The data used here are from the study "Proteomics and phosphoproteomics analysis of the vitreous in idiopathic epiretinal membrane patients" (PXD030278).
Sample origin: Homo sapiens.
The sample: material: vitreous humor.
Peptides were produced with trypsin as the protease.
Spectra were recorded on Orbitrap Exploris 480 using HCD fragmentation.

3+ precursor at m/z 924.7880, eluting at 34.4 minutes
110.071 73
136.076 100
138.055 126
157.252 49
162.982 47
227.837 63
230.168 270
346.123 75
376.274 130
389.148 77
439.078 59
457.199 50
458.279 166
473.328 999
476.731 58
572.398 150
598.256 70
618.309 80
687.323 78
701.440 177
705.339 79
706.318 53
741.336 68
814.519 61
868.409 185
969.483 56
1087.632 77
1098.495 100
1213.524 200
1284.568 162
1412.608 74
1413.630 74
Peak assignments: 136.076: imm Y | 230.168: whole tag | 346.123: int TED | 376.274: y1 | 389.148: int C[Carbamidomethyl]ID | 458.279: b1 | 473.328: y2 | 572.398: y3 | 598.256: b7-18^2 | 618.309: b2 | 687.323: b3-18 | 701.440: y4 | 705.339: b3 | 814.519: y5 | 868.409: b4 | 1087.632: y8 | 1098.495: b6 | 1213.524: b7 | 1284.568: b8 | 1412.608: b9
Candidates: {"[TMT6plex]-K[Succinyl]C[Carbamidomethyl]SYTEDAQC[Carbamidomethyl]IDGTIEVPK[TMT6plex]": "90%"}
Mods: a TMT 6/10/11-plex tag on the N-terminus, succinylation on K1, carbamidomethylation on C2, carbamidomethylation on C10 and a TMT 6/10/11-plex tag on K19
Error: +0.8 ppm
Intensity explained: 81%
Protein: Beta-2-glycoprotein 1 (APOH, P02749)
Position in protein: 306-324
Taxon: Homo sapiens
Residues whose order the peaks leave open: T5-E6, C10-I11, D12-T14